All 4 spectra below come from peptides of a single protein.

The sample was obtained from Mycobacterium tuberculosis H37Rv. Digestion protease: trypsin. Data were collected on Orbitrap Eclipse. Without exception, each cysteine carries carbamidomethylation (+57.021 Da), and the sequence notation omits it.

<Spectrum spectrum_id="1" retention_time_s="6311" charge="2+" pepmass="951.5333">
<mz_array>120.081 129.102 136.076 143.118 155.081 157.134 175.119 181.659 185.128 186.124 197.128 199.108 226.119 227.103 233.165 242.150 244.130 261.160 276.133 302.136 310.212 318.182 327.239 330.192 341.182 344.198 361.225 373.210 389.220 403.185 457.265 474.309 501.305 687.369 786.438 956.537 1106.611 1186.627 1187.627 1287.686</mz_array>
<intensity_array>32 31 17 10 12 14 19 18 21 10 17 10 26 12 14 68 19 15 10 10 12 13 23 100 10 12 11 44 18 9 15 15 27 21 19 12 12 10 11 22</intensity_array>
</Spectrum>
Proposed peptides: {"IAGLFLTTEAVVADKPEK": 0.99}
Explained peaks: 373.21 (y3+), 501.31 (y4+), 687.37 (y6+), 786.44 (y7+), 956.54 (y9+), 1186.63 (y11+), 1287.69 (y12+), 185.13 (b2+), 242.15 (b3+), 129.10 (y1-H2O+), 157.13 (a2+), 302.14 (internal-TEA), 318.18 (internal-GLF), 341.18 (internal-DKP), 389.22 (internal-AGLF), 403.19 (internal-TTEA), 120.08 (immonium F), 1187.63 (y11+ 13C)

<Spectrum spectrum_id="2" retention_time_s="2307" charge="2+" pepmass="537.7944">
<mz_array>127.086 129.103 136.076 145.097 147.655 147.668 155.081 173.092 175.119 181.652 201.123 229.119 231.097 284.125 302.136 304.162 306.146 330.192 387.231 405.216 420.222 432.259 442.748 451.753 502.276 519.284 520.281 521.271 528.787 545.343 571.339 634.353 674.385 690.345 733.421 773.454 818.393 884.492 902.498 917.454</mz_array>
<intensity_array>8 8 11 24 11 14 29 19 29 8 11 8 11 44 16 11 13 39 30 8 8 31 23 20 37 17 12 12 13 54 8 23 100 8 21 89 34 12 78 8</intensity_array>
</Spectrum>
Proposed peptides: {"ATEVELKER": 0.99}
Explained peaks: 175.12 (y1+), 304.16 (y2+), 432.26 (y3+), 545.34 (y4+), 674.39 (y5+), 773.45 (y6+), 387.23 (y6++), 902.50 (y7+), 451.75 (y7++), 502.28 (y8++), 173.09 (b2+), 302.14 (b3+), 884.49 (y7-H2O+), 442.75 (y7-H2O++), 155.08 (b2-H2O+), 284.13 (b3-H2O+), 145.10 (a2+), 528.79 (p-H2O++), 201.12 (internal-EV-CO), 229.12 (internal-EV), 231.10 (internal-TE)

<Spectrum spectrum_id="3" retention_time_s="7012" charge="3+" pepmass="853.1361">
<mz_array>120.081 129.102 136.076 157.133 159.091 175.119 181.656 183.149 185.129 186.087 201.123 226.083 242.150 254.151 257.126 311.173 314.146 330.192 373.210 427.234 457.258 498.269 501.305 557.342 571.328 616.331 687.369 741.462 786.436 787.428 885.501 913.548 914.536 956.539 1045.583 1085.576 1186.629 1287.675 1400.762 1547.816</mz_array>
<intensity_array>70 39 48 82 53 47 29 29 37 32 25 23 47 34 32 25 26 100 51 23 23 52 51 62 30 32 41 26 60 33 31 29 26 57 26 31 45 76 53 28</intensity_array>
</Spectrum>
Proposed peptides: {"ALQNAASIAGLFLTTEAVVADKPEK": 0.99}
Explained peaks: 373.21 (y3+), 501.31 (y4+), 616.33 (y5+), 687.37 (y6+), 786.44 (y7+), 885.50 (y8+), 956.54 (y9+), 1085.58 (y10+), 1186.63 (y11+), 1287.68 (y12+), 1400.76 (y13+), 1547.82 (y14+), 185.13 (b2+), 427.23 (b4+), 498.27 (b5+), 129.10 (y1-H2O+), 242.15 (y4-H2O++), 157.13 (a2+), 186.09 (internal-NA), 201.12 (internal-SI), 257.13 (internal-NAA), 314.15 (internal-QNA), 120.08 (immonium F)

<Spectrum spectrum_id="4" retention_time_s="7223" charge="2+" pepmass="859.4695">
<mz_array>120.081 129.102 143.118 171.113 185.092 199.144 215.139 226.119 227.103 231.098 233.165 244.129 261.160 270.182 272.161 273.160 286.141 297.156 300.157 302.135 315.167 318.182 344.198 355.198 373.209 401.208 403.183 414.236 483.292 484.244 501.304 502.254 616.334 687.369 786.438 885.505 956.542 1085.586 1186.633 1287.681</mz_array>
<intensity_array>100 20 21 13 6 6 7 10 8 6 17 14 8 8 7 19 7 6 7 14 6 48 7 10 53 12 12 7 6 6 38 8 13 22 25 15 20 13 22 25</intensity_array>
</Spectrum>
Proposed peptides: {"GLFLTTEAVVADKPEK": 0.99}
Explained peaks: 373.21 (y3+), 501.30 (y4+), 616.33 (y5+), 687.37 (y6+), 786.44 (y7+), 885.51 (y8+), 956.54 (y9+), 1085.59 (y10+), 1186.63 (y11+), 1287.68 (y12+), 171.11 (b2+), 318.18 (b3+), 129.10 (y1-H2O+), 355.20 (y3-H2O+), 483.29 (y4-H2O+), 143.12 (a2+), 199.14 (internal-VV), 215.14 (internal-LT), 227.10 (internal-PE), 231.10 (internal-TE), 233.17 (internal-LF-CO), 244.13 (internal-DK), 261.16 (internal-LF), 270.18 (internal-AVV), 286.14 (internal-VAD), 300.16 (internal-EAV), 302.14 (internal-TEA), 315.17 (internal-ADK), 403.18 (internal-TTEA), 414.24 (internal-VADK), 120.08 (immonium F)

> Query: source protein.
Chaperonin GroEL 2 (groEL2, P9WPE7).

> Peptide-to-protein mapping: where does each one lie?
ATEVELKER (382-390), ALQNAASIAGLFLTTEAVVADKPEK (500-524), IAGLFLTTEAVVADKPEK (507-524), GLFLTTEAVVADKPEK (509-524).

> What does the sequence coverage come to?
They account for 34 of the protein's 540 residues (6%).